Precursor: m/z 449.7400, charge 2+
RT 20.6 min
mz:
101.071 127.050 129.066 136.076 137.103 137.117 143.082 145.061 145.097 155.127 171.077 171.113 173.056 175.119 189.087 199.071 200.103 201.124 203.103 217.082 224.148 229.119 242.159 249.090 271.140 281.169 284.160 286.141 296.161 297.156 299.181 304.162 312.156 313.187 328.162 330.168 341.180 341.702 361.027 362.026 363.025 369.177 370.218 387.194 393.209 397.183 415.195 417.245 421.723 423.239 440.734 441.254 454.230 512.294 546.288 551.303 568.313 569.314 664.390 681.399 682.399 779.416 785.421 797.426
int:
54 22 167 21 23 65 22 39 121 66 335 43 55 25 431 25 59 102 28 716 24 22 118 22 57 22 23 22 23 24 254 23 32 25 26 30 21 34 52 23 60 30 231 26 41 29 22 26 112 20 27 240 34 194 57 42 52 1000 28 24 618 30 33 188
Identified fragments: {"569.314": "y7", "217.082": "b2", "682.399": "y8", "189.087": "a2", "299.181": "y3", "441.254": "y5", "370.218": "y4", "512.294": "y6", "797.426": "y9", "129.066": "int(GA)", "242.159": "y2", "201.124": "int(DL-CO)", "155.127": "y1", "137.117": "y1-H2O", "200.103": "int(GAA)", "271.140": "int(GAAA)", "101.071": "int(GA-CO)", "171.113": "int(LG)", "551.303": "y7-H2O", "145.061": "int(GS)", "341.702": "y8++", "312.156": "b3-H2O", "779.416": "y9-H2O", "369.177": "b4-H2O", "330.168": "b3", "664.390": "y8-H2O", "440.734": "parent-H2O++", "313.187": "int(LGAA)", "199.071": "b2-H2O", "224.148": "y2-H2O", "281.169": "y3-H2O", "143.082": "int(AA)", "286.141": "int(DLG)", "127.050": "int(GS-H2O)", "229.119": "int(DL)"}
Best hit: TDLGAAAGSK(+8) [secure, 99%]
Mods: a heavy SILAC label on K10 | Theoretical neutral mass: 897.4647 Da | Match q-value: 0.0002 | Protein match: H/ACA ribonucleoprotein complex subunit 2 (NHP2, Q9NX24) | Location: 112-121 | Taxon: Homo sapiens | Residues the ladder does not order: none

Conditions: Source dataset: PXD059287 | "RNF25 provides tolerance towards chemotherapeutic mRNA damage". Taxonomy: Homo sapiens. Recorded for this sample: strain: HAP1; material: cells; dose: 5 µM; time: 4 hours; extract: diGly (ubiquitin remnant) peptide enrichment. Protease used: trypsin. Spectra from Q Exactive Plus, fragmentation method HCD.